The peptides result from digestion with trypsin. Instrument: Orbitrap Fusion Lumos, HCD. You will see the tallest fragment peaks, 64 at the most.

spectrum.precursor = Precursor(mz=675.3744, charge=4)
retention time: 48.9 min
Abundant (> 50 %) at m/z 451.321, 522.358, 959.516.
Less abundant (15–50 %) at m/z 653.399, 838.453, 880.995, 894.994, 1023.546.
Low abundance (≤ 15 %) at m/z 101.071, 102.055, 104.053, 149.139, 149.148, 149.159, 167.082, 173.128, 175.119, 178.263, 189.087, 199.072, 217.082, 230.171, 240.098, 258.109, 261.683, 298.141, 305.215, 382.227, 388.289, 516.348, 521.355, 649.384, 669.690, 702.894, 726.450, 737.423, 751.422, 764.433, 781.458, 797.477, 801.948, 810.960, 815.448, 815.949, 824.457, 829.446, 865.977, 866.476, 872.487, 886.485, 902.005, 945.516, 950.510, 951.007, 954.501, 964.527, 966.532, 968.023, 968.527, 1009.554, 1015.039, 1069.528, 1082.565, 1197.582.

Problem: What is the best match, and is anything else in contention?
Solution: DTVTK[TMTpro]DNGIRPSSLEQMAK[TMTpro]
P(correct): 99%

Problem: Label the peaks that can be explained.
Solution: 522.358 [y2], 451.321 [y1], 959.516 [b15^2], 653.399 [y3], 1023.546 [b16^2], 894.994 [b14^2], 838.453 [b13^2], 104.053 [imm M], 217.082 [b2], 101.071 [imm Q], 305.215 [intact tag], 298.141 [b3-18], 964.527 [b6], 829.446 [b13-18^2], 649.384 [TK[TMTpro]D internal], 702.894 [b10^2], 951.007 [b15-17^2], 102.055 [imm E], 189.087 [a2], 764.433 [y4-17], 240.098 [EQ-18 internal], 801.948 [y12-18^2], 781.458 [y4], 199.072 [b2-18], 886.485 [b14-17^2], 810.960 [y12^2], 1015.039 [b16-17^2], 751.422 [b11^2], 261.683 [y2^2], 258.109 [EQ internal], 950.510 [b15-18^2]